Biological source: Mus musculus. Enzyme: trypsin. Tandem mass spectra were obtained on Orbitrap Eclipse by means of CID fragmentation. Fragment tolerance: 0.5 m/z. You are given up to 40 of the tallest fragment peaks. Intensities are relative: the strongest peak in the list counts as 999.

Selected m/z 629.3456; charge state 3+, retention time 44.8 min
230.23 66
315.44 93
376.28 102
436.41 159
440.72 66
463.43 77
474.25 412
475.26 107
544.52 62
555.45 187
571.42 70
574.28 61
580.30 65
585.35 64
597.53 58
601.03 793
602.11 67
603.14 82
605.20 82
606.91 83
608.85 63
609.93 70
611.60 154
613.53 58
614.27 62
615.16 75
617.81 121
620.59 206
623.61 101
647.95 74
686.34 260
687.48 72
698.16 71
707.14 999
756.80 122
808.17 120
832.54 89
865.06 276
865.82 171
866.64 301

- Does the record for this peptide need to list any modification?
  Yes. Modification list: a TMT 6/10/11-plex tag on the N-terminus and a TMT 6/10/11-plex tag on K10.

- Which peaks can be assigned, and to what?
  315.44	y3(2+)
436.41	y5(2+)
474.25	b2
475.26	b2 isotope
544.52	y7(2+)
571.42	b3
601.03	y8(2+)
620.59	b9-18(2+)
623.61	parent-18(3+)
686.34	b4
687.48	b4 isotope
707.14	y10(2+)
808.17	b10(2+)

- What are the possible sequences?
  (+229.16)-EDPDLSELEK(+229.16)PR (very strong)

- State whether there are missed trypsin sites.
  No site was missed.

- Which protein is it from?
  Sister chromatid cohesion protein PDS5 homolog B (Pds5b, Q4VA53), residues 1202 to 1213.

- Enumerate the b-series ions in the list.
  b2, b3, b4 and b10.

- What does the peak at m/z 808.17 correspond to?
  You are looking at b10(2+) at m/z 808.17, which corresponds to the first 10 residues (EDPDLSELEK), charge 2+.